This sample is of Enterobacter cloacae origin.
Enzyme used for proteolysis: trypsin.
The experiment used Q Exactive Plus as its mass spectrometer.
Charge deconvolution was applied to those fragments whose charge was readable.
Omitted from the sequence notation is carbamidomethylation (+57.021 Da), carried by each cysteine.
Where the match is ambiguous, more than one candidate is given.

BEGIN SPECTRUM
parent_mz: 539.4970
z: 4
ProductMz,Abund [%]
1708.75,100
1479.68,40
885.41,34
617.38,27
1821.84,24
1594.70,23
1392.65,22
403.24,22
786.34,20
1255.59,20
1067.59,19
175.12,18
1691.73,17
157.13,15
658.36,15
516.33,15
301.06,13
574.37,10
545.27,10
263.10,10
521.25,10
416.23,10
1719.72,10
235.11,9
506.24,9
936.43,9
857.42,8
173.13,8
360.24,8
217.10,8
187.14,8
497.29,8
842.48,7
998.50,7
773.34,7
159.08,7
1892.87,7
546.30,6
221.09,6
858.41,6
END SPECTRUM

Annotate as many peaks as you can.
175.12 = y1 +R, 506.24 = y4 +EAM, 936.43 = y8, 1255.59 = y10 +YR, 1392.65 = y11 +H, 1479.68 = y12 +S, 1594.70 = y13 +D, 1708.75 = y14 +N, 1821.84 = y15 +I, 1892.87 = y16 +A, 263.10 = b2 +FD, 1691.73 = y14-NH3, 235.11 = a2

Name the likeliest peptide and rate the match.
FDAINDSHYRPAFDEAMR
Posterior probability: 99%

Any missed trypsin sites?
Zero.

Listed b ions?
b2.